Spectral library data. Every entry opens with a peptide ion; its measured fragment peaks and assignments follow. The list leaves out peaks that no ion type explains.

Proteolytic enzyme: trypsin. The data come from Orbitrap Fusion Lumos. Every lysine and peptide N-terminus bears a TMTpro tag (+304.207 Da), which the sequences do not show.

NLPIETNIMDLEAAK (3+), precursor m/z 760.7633
198.087	2	internal TN-H2O
200.139	4	internal NI-CO
201.123	4	internal DL-CO
216.097	9	internal TN
228.134	4	internal NI
229.117	4	internal DL
243.133	6	internal IE
247.074	5	internal MD
305.214	4	whole tag
327.129	8	internal ETN-H2O
329.180	4	internal TNI
340.186	12	internal PIE
345.140	5	internal ETN
360.158	10	internal IMD
419.257	20	b1
451.319	71	y1
504.346	11	a2
522.356	75	y2
532.340	100	b2
593.393	67	y3
629.393	5	b3
668.359	3	internal PIETNI
704.424	7	y4-H2O
714.482	7	a4
722.435	38	y4
742.477	66	b4
835.519	11	y5
843.528	3	a5
871.519	45	b5
932.534	1	y6-H2O
950.546	15	y6
954.556	7	b6-H2O
972.566	14	b6
1058.615	2	a7
1063.573	2	y7-H2O
1068.597	4	b7-H2O
1069.592	4	b7-NH3
1081.585	12	y7
1086.609	37	b7
1171.697	2	a8
1194.664	1	y8
1199.693	9	b8
1330.735	2	b9
1445.762	5	b10
1446.766	5	b10 M+1
Match confidence: very strong

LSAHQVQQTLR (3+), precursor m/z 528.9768
110.071	54	imm(H)
288.202	15	y2
305.215	30	whole tag
418.298	20	b1
421.247	52	b5++
505.284	18	y8++
505.328	54	b2
576.366	100	b3
628.342	15	y5-NH3
645.366	41	y5
744.435	52	y6
872.497	40	y7
1167.622	18	y10
Match confidence: very strong

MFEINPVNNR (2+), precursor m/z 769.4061
175.118	31	y1
272.135	13	y2-NH3
289.161	12	y2
305.213	26	whole tag
311.170	15	internal NPV
386.177	28	y3-NH3
403.204	14	y3
408.260	28	a1
425.213	10	internal NPVN
436.254	67	b1
502.270	6	y4
582.296	38	y5-NH3
583.324	25	b2
599.324	68	y5
684.371	11	a3
696.340	33	y6-NH3
712.365	91	b3
760.397	9	parent-H2O++
760.895	25	parent-NH3++
797.451	8	a4
809.424	6	y7-NH3
825.449	51	b4
826.450	75	y7
911.498	11	a5
939.491	100	b5
955.495	24	y8
1102.560	74	y9
1135.613	9	b7
Match confidence: very strong

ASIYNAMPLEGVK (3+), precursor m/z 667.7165
136.075	25	imm(Y)
183.149	33	internal PL-CO
211.144	25	internal PL
215.139	2	internal LE-CO
243.134	2	internal LE
278.113	31	internal YN
300.155	3	internal LEG
305.214	4	whole tag
340.186	22	internal PLE
342.184	3	internal MPL
349.150	2	internal YNA
376.251	11	b1
391.197	3	internal IYN
397.207	14	internal PLEG
451.320	78	y1
473.798	31	y6++
496.275	5	internal PLEGV
539.316	2	y7++
548.373	9	a3
550.388	19	y2
558.356	11	b3-H2O
576.367	100	b3
607.409	75	y3
711.434	3	a4
718.440	12	y4-H2O
736.452	52	y4
739.430	66	b4
825.479	5	a5
849.536	14	y5
853.472	54	b5
896.514	12	a6
906.501	2	b6-H2O
924.510	88	b6
928.578	4	y6-H2O
946.588	69	y6
1027.557	6	a7
1038.528	3	b7-NH3
1055.550	37	b7
1077.631	2	y7
Match confidence: very strong

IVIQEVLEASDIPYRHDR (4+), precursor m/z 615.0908
175.119	24	y1
213.160	4	internal VI
242.149	5	internal IQ
243.133	7	internal LE
258.108	9	internal QE
274.102	4	internal ASD
296.160	11	internal LEA-H2O
305.214	4	whole tag
314.170	4	internal LEA
371.192	6	internal IQE
390.306	6	a1
403.144	6	internal EASD
418.298	51	b1
422.215	17	y6++
469.751	5	y7-H2O++
478.755	58	y7++
489.373	7	a2
517.367	100	b2
579.785	14	y9++
630.450	52	b3
679.823	37	y11++
727.854	5	y12-NH3++
736.367	45	y12++
758.509	17	b4
776.900	5	y13-H2O++
785.899	28	y13++
826.395	19	y6-NH3
850.419	19	y14++
887.552	24	b5
914.455	6	y15++
914.951	9	y15++ M+1
Match confidence: very strong